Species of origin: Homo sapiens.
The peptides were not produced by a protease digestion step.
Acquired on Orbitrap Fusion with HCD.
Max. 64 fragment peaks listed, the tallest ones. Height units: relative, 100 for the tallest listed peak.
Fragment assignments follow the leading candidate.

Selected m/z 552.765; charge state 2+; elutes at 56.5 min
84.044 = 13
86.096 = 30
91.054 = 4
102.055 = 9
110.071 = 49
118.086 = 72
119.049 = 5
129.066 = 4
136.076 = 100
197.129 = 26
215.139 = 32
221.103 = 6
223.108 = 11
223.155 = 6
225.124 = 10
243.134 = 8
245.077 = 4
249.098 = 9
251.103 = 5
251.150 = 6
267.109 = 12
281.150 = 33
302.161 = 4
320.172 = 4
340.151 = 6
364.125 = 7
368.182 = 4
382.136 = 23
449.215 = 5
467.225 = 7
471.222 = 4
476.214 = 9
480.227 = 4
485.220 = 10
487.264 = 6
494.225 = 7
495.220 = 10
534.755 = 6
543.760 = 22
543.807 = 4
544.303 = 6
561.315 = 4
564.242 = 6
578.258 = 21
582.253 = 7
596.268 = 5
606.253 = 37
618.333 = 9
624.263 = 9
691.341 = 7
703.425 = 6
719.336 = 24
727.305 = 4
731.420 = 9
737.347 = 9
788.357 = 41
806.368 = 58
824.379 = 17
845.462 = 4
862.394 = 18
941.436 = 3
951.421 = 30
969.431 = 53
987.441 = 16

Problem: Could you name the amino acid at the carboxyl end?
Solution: It is valine (V).

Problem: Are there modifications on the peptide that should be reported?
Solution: No modification to report.

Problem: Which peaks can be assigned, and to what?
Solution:
m/z 118.086: y1
m/z 281.150: y2
m/z 368.182: y3
m/z 862.394: y7
m/z 243.134: b2
m/z 624.263: b5
m/z 737.347: b6
m/z 824.379: b7
m/z 987.441: b8
m/z 494.225: b8++
m/z 225.124: b2-H2O
m/z 340.151: b3-H2O
m/z 606.253: b5-H2O
m/z 719.336: b6-H2O
m/z 806.368: b7-H2O
m/z 969.431: b8-H2O
m/z 485.220: b8-H2O++
m/z 102.055: a1
m/z 215.139: a2
m/z 596.268: a5
m/z 543.760: parent-H2O++
m/z 223.108: internal SY-CO
m/z 223.155: internal HI-CO
m/z 245.077: internal DE
m/z 249.098: internal EH-H2O
m/z 251.103: internal SY
m/z 251.150: internal HI
m/z 267.109: internal EH
m/z 364.125: internal DEH-H2O
m/z 382.136: internal DEH
m/z 467.225: internal EHIS
m/z 495.220: internal LDEH
m/z 84.044: imm(E-H2O)
m/z 86.096: imm(L/I)
m/z 110.071: imm(H)
m/z 136.076: imm(Y)

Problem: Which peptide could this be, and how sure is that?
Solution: ELDEHISYV [very high, 99%]
Probably mixed in: RLYQGINQL [z=2] - b4 561.315, b5 618.333, b6 731.420, b7 845.462